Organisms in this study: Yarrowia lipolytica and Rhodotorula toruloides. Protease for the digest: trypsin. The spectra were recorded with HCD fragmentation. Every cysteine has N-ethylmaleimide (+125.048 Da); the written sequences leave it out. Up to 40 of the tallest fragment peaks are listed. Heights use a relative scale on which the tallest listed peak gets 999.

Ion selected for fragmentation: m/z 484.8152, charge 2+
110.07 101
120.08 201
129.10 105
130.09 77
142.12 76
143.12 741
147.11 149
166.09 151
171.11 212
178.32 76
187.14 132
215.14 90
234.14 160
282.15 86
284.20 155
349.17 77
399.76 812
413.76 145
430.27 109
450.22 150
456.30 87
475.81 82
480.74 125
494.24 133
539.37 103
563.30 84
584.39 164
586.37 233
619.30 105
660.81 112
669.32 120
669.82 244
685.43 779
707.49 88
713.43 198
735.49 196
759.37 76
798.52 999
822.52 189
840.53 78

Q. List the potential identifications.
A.
  GIIVRPVSK: very high, 99%

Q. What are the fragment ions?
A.
mz,ion
147.11,y1
234.14,y2
430.27,y4
586.37,y5
685.43,y6
798.52,y7
399.76,y7(2+)
456.30,y8(2+)
171.11,b2
284.20,b3
539.37,b5
735.49,b7
822.52,b8
129.10,y1-H2O
130.09,y1-NH3
143.12,a2
707.49,a7
475.81,precursor-H2O(2+)